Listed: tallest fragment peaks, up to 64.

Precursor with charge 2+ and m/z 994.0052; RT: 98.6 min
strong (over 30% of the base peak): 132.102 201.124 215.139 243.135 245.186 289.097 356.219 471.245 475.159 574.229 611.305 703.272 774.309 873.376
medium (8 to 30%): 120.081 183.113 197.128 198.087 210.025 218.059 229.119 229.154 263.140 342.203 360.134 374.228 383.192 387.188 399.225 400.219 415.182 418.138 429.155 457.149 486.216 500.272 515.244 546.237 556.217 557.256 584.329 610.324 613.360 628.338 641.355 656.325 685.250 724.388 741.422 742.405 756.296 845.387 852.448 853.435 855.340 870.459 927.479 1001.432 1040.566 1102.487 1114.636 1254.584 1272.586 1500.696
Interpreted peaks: 132.102 y1, 201.124 int VE-CO, 215.139 int LE-CO, 218.059 b2, 229.119 int VE, 243.135 int LE, 245.186 y2, 289.097 b3, 342.203 int LDL, 356.219 y3-H2O, 360.134 b4, 374.228 y3, 387.188 int TGLD, 399.225 int VEAV, 400.219 int AVQT, 415.182 int ADVE, 418.138 int C[Carbamidomethyl]AAD, 457.149 b5-H2O, 471.245 int DLLE, 475.159 b5, 546.237 a6, 556.217 b6-H2O, 574.229 b6, 703.272 b7, 756.296 b8-H2O, 774.309 b8, 845.387 a9, 873.376 b9, 1001.432 b10, 1102.487 b11, 1114.636 y10, 1254.584 b13-H2O, 1272.586 b13, 1500.696 b15
Best candidate: GC[Carbamidomethyl]AADVEAVQTGLDLLEIL
Certainty: 0.99
Other contenders: none in contention
Theoretical neutral mass: 1985.9980 Da | Matched intensity: 68% | Backbone bonds with an ion: 15 of 18 | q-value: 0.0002 | Taxon: Homo sapiens | Precursor neutral mass: 1985.996 Da | Order not fixed by the main ion series: G1-C2, G12-L13, D14-L15

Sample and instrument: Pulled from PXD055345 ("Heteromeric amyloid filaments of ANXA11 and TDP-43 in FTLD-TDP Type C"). The material is from Homo sapiens. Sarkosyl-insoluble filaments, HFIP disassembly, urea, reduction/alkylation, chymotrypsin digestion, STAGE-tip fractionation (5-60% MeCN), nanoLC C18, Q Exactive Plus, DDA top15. The sample: material: prefrontal cortex, sarkosyl-insoluble filament extract; clinical group: FTLD-TDP type C; extract: sarkosyl-insoluble, chymotrypsin digest; fraction: 3. enzyme=chymotrypsin. Mass spectrometer: Q Exactive Plus. Fragmentation method: HCD.